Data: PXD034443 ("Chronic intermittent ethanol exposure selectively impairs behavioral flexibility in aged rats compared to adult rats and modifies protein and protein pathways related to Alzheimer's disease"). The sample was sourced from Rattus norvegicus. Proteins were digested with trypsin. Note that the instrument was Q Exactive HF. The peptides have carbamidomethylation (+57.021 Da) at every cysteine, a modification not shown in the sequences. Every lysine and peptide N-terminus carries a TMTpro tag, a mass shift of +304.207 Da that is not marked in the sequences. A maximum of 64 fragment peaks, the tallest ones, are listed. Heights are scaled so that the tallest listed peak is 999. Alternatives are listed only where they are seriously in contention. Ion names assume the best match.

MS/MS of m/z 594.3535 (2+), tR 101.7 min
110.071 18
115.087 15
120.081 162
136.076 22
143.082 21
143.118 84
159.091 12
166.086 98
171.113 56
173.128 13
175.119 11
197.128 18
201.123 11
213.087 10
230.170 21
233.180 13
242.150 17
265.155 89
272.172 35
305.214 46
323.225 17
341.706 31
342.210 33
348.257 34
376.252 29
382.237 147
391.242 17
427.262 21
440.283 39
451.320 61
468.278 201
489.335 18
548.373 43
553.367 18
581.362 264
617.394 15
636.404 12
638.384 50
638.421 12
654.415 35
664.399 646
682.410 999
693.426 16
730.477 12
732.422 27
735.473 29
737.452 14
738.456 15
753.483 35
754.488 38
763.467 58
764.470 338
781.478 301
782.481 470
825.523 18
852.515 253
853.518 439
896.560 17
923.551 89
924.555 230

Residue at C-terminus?
It is phenylalanine (F).

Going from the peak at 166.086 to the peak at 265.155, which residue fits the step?
The gap is 99.069, which matches valine (V), residue mass 99.068.

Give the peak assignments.
166.09  y(1) +F
265.16  y(2) +V
468.28  b(1) +Y
581.36  b(2) +L
682.41  b(3) +T
781.48  b(4) +V
852.52  b(5) +A
923.55  b(6) +A
664.40  b(3)-H2O
763.47  b(4)-H2O
440.28  a(1)
553.37  a(2)
654.42  a(3)
753.48  a(4)
115.09  internal AA-CO
143.08  internal AA
143.12  internal VA-CO
171.11  internal VA
173.13  internal TV-CO
201.12  internal TV
242.15  internal VAA
120.08  immonium F
136.08  immonium Y
305.21  cleaved tag

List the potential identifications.
YLTVAAVF
Assignment confidence: near certain, 99%
Other candidates: none in contention